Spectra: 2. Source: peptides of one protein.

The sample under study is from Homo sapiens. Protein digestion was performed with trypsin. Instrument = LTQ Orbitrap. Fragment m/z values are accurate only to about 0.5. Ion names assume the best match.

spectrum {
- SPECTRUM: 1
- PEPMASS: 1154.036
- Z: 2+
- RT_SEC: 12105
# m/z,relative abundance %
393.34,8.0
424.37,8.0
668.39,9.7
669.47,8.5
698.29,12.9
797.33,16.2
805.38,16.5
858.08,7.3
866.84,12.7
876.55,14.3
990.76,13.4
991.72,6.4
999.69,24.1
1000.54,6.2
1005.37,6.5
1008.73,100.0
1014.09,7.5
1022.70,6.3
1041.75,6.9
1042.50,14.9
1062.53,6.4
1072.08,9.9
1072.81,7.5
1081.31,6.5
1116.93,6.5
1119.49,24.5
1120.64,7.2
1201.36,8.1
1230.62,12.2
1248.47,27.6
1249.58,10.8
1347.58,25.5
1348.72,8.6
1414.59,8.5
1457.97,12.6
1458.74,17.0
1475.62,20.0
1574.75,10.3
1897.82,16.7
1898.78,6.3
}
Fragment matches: {"393.34": "y3", "668.39": "y5", "805.38": "y6", "858.08": "y15-H2O++", "866.84": "y15++", "876.55": "y7", "999.69": "y17-H2O++", "1005.37": "y8", "1008.73": "y17++", "1042.50": "b9-NH3", "1072.08": "b18-H2O++", "1119.49": "y9", "1120.64": "y9 13C", "1230.62": "y10-H2O", "1248.47": "y10", "1249.58": "y10 13C", "1347.58": "y11", "1348.72": "y11 13C", "1414.59": "b12-NH3", "1475.62": "y12", "1574.75": "y13", "1897.82": "b16-NH3", "1898.78": "b16-NH3 13C"}
Call: QYPWGTVQVENEAHC(cam)DFVK, 99%

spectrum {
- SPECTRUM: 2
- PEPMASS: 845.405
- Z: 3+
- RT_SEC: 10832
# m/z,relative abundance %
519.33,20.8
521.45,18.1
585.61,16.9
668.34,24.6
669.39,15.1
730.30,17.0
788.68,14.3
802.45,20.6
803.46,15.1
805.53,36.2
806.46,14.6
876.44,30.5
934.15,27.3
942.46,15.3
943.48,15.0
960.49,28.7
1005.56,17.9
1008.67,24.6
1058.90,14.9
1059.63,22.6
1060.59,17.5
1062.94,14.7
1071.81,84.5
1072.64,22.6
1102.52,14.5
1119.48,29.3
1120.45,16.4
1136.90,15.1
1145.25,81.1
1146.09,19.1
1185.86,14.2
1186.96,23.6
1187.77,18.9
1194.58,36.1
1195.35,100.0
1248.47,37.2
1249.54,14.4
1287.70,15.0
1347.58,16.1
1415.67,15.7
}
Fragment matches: {"519.33": "b4", "668.34": "y5", "802.45": "b6", "805.53": "y6", "806.46": "y6 13C", "876.44": "y7", "934.15": "b16++", "942.46": "b8-H2O", "960.49": "b8", "1005.56": "y8", "1008.67": "y17++", "1059.63": "b9", "1060.59": "b9 13C", "1071.81": "b18++", "1102.52": "y9-NH3", "1119.48": "y9", "1120.45": "y9 13C", "1145.25": "b19++", "1194.58": "b20++", "1248.47": "y10", "1249.54": "y10 13C", "1347.58": "y11", "1415.67": "b12"}
Call: ARQYPWGTVQVENEAHC(cam)DFVK, 99%

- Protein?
  Septin-6 (SEPTIN6, Q14141).

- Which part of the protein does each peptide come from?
  ARQYPWGTVQVENEAHCDFVK (253-273), QYPWGTVQVENEAHCDFVK (255-273).

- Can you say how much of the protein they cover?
  5% of the sequence (21 out of 434 residues).